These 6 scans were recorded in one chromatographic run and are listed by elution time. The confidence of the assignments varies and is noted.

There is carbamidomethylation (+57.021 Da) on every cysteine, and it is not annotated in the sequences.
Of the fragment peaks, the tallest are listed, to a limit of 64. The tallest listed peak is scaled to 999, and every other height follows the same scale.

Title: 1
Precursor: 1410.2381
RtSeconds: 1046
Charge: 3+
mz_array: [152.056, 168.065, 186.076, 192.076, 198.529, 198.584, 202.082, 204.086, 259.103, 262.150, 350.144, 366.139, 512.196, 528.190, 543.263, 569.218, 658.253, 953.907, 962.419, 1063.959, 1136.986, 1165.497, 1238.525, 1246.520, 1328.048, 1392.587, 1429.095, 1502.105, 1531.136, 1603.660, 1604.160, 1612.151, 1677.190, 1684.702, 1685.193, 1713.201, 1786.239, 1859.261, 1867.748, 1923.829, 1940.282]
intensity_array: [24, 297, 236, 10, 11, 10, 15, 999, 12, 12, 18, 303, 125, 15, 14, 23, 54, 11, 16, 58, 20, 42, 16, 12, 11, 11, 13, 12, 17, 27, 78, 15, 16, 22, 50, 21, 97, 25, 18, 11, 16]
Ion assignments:
mz,ion
168.065,ox HexNAc-2H2O
186.076,ox HexNAc-H2O
202.082,b_2
204.086,ox HexNAc
259.103,b_3
262.150,y_2
366.139,ox HexHexNAc
512.196,ox HexHexNAcFuc
528.190,ox Hex2HexNAc
543.263,y_5
962.419,Y0(2+)
1063.959,Y1(2+)
1136.986,Y1+Fuc(2+)
1165.497,Y2(2+)
1238.525,Y2+Fuc(2+)
1246.520,Y3(2+)
1923.829,Y0
Hits:
1) NSGLYTCQANNSASGHSR carrying about 2305 Da of N-glycan of unsettled composition 90%

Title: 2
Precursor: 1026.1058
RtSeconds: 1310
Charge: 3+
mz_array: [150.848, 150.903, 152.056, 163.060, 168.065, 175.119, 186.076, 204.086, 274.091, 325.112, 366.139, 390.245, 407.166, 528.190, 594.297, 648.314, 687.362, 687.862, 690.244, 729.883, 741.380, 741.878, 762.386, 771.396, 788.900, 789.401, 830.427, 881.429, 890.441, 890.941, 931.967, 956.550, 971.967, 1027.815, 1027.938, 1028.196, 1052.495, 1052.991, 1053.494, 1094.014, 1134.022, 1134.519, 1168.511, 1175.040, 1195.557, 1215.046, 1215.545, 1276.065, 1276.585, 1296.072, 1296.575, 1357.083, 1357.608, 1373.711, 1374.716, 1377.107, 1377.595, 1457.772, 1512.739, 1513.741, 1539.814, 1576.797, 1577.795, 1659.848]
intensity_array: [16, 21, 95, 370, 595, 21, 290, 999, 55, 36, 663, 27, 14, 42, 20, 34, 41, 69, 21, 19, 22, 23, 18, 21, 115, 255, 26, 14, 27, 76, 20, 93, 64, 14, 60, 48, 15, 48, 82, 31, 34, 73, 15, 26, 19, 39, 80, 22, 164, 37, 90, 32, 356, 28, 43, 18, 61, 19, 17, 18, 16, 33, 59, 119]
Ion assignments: none
Hits: unknown

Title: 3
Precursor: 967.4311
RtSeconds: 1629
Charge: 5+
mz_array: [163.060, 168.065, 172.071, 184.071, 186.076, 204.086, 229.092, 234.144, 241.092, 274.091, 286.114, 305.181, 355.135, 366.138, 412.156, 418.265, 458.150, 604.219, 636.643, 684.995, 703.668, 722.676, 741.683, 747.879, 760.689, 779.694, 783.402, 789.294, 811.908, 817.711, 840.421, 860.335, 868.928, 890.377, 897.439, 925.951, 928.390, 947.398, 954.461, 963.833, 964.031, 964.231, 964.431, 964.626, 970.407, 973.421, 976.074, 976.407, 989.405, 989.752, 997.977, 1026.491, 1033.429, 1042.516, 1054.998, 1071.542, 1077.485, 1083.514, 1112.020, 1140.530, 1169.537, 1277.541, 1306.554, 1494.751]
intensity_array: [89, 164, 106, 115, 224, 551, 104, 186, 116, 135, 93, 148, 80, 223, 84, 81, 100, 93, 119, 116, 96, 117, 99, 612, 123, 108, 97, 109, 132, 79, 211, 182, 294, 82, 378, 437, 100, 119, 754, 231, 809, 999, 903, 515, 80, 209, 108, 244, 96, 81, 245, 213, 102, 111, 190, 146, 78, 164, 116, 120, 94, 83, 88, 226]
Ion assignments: none
Hits: unidentified

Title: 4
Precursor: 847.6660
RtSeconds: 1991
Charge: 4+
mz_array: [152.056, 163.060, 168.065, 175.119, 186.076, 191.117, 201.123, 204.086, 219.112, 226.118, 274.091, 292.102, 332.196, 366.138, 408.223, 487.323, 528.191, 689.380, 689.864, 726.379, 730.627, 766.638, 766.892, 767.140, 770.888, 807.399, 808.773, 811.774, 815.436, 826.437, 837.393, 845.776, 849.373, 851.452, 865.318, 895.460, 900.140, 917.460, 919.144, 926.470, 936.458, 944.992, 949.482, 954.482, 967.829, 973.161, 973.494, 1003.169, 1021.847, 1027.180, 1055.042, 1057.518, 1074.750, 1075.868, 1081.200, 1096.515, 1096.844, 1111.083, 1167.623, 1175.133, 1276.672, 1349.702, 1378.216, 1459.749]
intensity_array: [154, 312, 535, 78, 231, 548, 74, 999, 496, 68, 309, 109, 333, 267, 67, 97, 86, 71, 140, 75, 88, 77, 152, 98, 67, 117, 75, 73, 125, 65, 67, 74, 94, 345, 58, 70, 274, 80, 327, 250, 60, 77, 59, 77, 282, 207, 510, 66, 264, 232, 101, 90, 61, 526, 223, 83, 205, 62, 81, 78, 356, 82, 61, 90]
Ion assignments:
mz,ion
168.065,ox HexNAc-2H2O
186.076,ox HexNAc-H2O
191.117,a_2
201.123,internal LS
204.086,ox HexNAc
219.112,b_2
332.196,b_3
366.138,ox HexHexNAc
487.323,y_4
528.191,ox Hex2HexNAc
689.380,y_6
826.437,y_7
851.452,Y1(3+)
900.140,Y1+Fuc(3+)
919.144,Y2(3+)
967.829,Y2+Fuc(3+)
973.161,Y3(3+)
973.494,Y3(3+) 13C
1027.180,Y4(3+)
1081.200,Y5(3+)
1175.133,Y0(2+)
1276.672,Y1(2+)
1349.702,Y1+Fuc(2+)
1378.216,Y2(2+)
Hits:
1) AFLLSLAALRDNHTHSDIQVK plus an N-glycan near 1038 Da; its composition is open 90%

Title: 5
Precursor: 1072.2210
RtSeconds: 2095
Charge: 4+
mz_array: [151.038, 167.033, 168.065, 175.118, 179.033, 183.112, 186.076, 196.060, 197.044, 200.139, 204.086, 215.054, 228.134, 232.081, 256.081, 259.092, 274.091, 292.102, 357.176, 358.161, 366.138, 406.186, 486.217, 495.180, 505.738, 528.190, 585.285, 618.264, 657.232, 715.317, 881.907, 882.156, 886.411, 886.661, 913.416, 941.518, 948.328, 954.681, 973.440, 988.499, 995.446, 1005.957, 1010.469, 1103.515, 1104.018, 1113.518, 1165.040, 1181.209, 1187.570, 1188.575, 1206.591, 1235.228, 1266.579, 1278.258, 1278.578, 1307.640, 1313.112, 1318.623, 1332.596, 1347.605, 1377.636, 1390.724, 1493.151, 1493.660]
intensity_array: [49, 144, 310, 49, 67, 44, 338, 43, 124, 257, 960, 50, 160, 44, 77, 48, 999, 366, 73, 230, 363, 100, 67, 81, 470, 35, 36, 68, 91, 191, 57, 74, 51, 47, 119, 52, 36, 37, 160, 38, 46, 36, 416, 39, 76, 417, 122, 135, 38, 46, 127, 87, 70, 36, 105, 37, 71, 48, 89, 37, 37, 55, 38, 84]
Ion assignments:
mz,ion
168.065,ox HexNAc-2H2O
175.118,y_1
186.076,ox HexNAc-H2O
200.139,a_2
204.086,ox HexNAc
228.134,b_2
259.092,internal EE
274.091,ox NeuAc-H2O
292.102,ox NeuAc
357.176,b_3
358.161,y_6(2+)
366.138,ox HexHexNAc
406.186,y_3
486.217,b_4
505.738,y_9(2+)
585.285,b_5
618.264,y_5
657.232,ox HexHexNAcNeuAc
715.317,y_6
913.416,y_8
1010.469,y_9
1113.518,Y0(3+)
1165.040,b_20(2+)
1181.209,Y1(3+)
1188.575,y_11-18
1206.591,y_11
1307.640,y_12
1313.112,y_23(2+)
1377.636,y_24(2+)
Hits:
1) NLEEVEFCVEDKPGTHFTPVPPTPPDACR plus O-linked sugar of composition HexNAc1Hex1NeuAc2 (+947.323 Da), site not determined 90%

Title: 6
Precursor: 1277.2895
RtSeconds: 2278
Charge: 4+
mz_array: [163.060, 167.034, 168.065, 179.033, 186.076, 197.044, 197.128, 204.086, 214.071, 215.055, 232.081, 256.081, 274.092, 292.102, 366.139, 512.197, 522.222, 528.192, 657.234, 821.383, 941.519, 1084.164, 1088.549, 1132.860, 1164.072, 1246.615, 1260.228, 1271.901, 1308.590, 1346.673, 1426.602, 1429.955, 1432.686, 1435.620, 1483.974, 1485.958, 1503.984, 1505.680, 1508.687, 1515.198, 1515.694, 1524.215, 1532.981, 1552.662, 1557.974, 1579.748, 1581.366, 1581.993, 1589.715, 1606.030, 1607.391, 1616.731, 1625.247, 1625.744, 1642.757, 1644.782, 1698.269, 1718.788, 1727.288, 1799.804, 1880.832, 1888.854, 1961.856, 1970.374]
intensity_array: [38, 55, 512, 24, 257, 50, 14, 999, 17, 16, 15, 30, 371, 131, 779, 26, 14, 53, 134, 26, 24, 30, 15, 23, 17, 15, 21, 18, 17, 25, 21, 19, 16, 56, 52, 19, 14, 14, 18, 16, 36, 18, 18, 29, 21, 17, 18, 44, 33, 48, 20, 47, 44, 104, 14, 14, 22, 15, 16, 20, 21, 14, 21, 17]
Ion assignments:
mz,ion
168.065,ox HexNAc-2H2O
186.076,ox HexNAc-H2O
204.086,ox HexNAc
274.092,ox NeuAc-H2O
292.102,ox NeuAc
366.139,ox HexHexNAc
512.197,ox HexHexNAcFuc
522.222,y_4
528.192,ox Hex2HexNAc
657.234,ox HexHexNAcNeuAc
821.383,y_6
1088.549,y_9
1246.615,y_11
1432.686,y_13
1579.748,y_14
1625.247,Y1(2+)
1625.744,Y1(2+) 13C
1698.269,Y1+Fuc(2+)
1799.804,Y2+Fuc(2+)
1888.854,Y4(2+)
Hits:
1) QLGCGEAIN(+2059.73)ATGSAHFGEGTGPIWLDEMK 90%
Elemental formula: C210H329N41O101S2 | Error: -0.4 ppm | Explained intensity: 76% | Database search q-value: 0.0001

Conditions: Digestion protease: trypsin. Fragmentation was carried out by HCD.